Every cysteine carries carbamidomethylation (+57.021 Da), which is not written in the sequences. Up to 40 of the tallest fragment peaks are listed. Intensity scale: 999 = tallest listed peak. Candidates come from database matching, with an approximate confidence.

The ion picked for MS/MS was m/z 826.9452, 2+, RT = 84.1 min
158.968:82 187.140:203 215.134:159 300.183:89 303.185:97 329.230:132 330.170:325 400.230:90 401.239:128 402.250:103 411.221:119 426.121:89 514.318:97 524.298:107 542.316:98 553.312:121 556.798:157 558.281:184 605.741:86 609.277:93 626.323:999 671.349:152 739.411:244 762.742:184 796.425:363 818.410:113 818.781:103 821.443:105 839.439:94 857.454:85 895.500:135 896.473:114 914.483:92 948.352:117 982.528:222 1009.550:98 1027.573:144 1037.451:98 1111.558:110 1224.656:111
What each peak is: y4 = 400.230, y6 +PE = 626.323, y7 +I = 739.411, y8 +G = 796.425, y9 +V = 895.500, y10 +S = 982.528, y11 +E = 1111.558, y12 +L = 1224.656, b3 +TID = 330.170, b5 +VL = 542.316, b6 +E = 671.349, b8 +SV = 857.454, b9 +G = 914.483, b10 +I = 1027.573, b4-H2O = 411.221, b5-H2O = 524.298, b8-H2O = 839.439, b9-H2O = 896.473, b10-H2O = 1009.550, a5 = 514.318
Peptide: TIDVLESVGIPEPGAR 0.99
Modified residues: none
Precursor mass error: -1.4 ppm
Intensity explained: 61%
Order taken from the database: T1-D3, P11-E12, P13-R16

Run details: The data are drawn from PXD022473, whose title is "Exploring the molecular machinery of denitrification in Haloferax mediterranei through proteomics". Derived from Haloferax mediterranei ATCC 33500. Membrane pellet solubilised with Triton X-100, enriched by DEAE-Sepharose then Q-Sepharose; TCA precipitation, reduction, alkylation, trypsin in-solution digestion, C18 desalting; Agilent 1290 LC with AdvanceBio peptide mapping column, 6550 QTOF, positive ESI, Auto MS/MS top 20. Recorded for this sample: strain: R-4 (ATCC 33500); material: membrane fraction (detergent micelles); genotype: wild type; treatment: anaerobic with 50 mM nitrate (denitrifying); time: 6 days anaerobic incubation; medium: 20% salt water with 0.5% yeast extract; extract: Triton X-100 solubilised membrane proteins; method: reversed-phase peptide LC, positive ESI QTOF, Auto MS/MS. Cleaved with trypsin. Dissociation method: CID.